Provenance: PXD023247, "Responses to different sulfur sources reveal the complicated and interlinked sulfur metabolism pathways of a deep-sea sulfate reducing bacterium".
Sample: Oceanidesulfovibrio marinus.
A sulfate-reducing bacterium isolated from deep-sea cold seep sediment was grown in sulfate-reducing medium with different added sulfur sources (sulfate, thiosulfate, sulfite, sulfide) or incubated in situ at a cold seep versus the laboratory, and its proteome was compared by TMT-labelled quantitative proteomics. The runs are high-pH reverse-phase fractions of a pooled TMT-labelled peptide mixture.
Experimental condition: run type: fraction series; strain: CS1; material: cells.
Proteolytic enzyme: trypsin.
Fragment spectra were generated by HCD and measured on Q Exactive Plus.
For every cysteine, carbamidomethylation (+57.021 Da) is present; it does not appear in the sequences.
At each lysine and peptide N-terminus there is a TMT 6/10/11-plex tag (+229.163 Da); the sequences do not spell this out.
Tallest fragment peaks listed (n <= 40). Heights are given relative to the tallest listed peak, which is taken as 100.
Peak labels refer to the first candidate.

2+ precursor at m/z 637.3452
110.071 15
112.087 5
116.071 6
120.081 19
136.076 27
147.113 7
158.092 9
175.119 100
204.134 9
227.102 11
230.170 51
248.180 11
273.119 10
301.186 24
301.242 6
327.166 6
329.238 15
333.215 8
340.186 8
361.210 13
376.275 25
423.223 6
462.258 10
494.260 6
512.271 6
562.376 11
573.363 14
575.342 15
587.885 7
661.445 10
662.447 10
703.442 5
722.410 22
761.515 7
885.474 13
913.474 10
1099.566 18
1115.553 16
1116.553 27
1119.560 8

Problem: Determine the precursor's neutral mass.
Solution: 1272.676 Da, from (m/z − 1.00728) × 2.

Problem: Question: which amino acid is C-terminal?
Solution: The residue is arginine (R).

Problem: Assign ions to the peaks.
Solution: 175.119 [y1 +R], 913.474 [y7], 361.210 [b1 +M], 462.258 [b2 +T], 575.342 [b3 +I], 722.410 [b4 +F], 885.474 [b5 +Y], 1099.566 [b7 +VD], 158.092 [y1-NH3], 273.119 [y2-NH3], 333.215 [a1], 112.087 [imm R-NH3], 120.081 [imm F], 136.076 [imm Y], 230.170 [intact tag]

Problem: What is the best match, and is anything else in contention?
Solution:
  MTIFYVDR, probability 99%

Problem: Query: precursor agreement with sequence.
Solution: Error in ppm: +1.5 (calculated m/z 637.3442).

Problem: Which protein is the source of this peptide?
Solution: Uncharacterized protein (E8L03_19275, A0ABX6NJU7), residues 96 to 103; it is shared, with other genes numbering 1.

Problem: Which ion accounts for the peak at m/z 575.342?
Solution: The peak at m/z 575.342 is assigned to b3, which represents the first 3 residues (MTI), charge 1+.